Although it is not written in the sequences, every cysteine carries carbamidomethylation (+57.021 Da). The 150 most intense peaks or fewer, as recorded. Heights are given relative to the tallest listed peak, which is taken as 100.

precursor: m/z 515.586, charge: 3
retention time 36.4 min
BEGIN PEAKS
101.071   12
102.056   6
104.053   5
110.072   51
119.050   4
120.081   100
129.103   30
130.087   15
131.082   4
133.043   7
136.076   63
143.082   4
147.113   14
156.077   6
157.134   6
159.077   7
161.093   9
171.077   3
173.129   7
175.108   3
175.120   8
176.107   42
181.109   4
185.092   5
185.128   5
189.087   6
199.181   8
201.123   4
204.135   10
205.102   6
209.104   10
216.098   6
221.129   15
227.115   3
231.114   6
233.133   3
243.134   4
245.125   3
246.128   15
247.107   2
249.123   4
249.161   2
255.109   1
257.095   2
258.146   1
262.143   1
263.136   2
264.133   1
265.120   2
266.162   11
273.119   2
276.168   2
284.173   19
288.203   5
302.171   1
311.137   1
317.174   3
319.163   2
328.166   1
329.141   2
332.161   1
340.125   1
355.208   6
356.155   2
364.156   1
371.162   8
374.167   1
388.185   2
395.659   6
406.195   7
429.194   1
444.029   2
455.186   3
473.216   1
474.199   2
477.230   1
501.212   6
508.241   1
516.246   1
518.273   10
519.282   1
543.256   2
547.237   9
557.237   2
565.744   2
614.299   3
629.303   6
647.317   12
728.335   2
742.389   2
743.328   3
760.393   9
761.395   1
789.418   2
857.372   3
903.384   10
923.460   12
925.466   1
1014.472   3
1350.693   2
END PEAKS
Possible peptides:
- FTTGSQYIEYAHK, probability 99%
PTMs: none; Formula: C71H101N17O22; Calculated mass: 1543.7307 Da; Matched intensity: 62%; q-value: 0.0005; Protein: ATP-grasp domain-containing protein (HMPREF9195_00278, A0AA87NN07); Residues: 208-220; Measured neutral mass: 1543.736 Da
Fragment annotation: imm Q = 101.07, imm E = 102.06, imm H = 110.07, imm F = 120.08, y1-H2O = 129.10, y1-NH3 = 130.09, internal-TG-CO = 131.08, imm Y = 136.08, y1 = 147.11, internal-TG = 159.08, internal-AH-CO = 181.11, internal-AH = 209.10, internal-SQ = 216.10, a2 = 221.13, b2-H2O = 231.11, internal-IE = 243.13, b2 = 249.12, internal-GSQ-H2O = 255.11, y2-H2O = 266.16, internal-GSQ = 273.12, y2 = 284.17, b3-H2O = 332.16, y3 = 355.21, internal-TGSQ = 374.17, internal-YIE-H2O = 388.19, internal-YIE = 406.20, internal-EYAH = 501.21, y4 = 518.27, y5-H2O = 629.30, y5 = 647.32, y6-H2O = 742.39, y6 = 760.39, y6 iso1 = 761.40, y7 = 923.46

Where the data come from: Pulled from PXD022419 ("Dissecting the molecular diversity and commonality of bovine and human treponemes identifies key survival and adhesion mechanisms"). Experimental condition: material: cell pellet. The proteins had been digested by trypsin. Spectra were acquired on Q Exactive.